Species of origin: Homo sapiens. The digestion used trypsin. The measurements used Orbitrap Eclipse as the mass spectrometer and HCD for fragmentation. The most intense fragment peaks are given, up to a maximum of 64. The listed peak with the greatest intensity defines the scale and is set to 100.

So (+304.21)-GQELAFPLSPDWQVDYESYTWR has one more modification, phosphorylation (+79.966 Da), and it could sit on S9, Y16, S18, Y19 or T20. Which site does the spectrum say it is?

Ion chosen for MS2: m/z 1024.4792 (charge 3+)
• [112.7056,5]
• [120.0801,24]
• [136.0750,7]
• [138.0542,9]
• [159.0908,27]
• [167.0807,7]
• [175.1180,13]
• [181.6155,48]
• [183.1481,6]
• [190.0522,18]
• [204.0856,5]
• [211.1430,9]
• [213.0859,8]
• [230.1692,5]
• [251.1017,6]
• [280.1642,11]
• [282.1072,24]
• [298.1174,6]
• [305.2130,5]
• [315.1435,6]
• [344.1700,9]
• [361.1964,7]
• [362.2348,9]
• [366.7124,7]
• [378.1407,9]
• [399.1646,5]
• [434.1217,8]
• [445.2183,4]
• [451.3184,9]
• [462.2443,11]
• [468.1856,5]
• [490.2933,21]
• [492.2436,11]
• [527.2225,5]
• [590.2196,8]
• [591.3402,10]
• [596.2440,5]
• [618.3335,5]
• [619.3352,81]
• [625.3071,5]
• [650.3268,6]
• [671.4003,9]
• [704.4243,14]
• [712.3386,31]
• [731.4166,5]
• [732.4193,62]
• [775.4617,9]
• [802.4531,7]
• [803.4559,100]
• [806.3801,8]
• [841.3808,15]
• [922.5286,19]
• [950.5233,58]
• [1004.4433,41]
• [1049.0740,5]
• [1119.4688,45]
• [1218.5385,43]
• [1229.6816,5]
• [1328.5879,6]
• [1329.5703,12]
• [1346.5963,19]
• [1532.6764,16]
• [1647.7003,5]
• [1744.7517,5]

Localization to S9 is in line with y7 at 1004.4433, y8 at 1119.4688 and y11 at 1532.6764; localization to Y16 is not. Checked against y5 at 712.3386, y7 at 1004.4433 and y8 at 1119.4688: S9 fits, no fit for S18. S9 accounts for y5 at 712.3386, y7 at 1004.4433 and y8 at 1119.4688, which Y19 cannot do. The site turns out to be S9: (+304.21)-GQELAFPLS(+79.97)PDWQVDYESYTWR.

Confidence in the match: confident
Labelled peaks:
175.1180	y1 +R
361.1964	y2 +W
462.2443	y3 +T
625.3071	y4 +Y
712.3386	y5 +S
841.3808	y6 +E
1004.4433	y7 +Y
1119.4688	y8 +D
1218.5385	y9 +V
1346.5963	y10 +Q
1532.6764	y11 +W
1647.7003	y12 +D
1744.7517	y13 +P
362.2348	b1 +(+304.21)-G
490.2933	b2 +Q
619.3352	b3 +E
732.4193	b4 +L
803.4559	b5 +A
950.5233	b6 +F
344.1700	y2-NH3
445.2183	y3-NH3
1328.5879	y10-H2O
1329.5703	y10-NH3
1229.6816	b9-H3PO4
591.3402	a3
704.4243	a4
775.4617	a5
922.5286	a6
183.1481	int(PL-CO)
211.1430	int(PL)
213.0859	int(PD)
251.1017	int(SY)
315.1435	int(WQ)
378.1407	int(PLS(+79.97))
399.1646	int(PDW)
527.2225	int(PDWQ)
590.2196	int(PLS(+79.97)PD)
120.0801	Imm-F
136.0750	Imm-Y
159.0908	Imm-W
305.2130	intact tag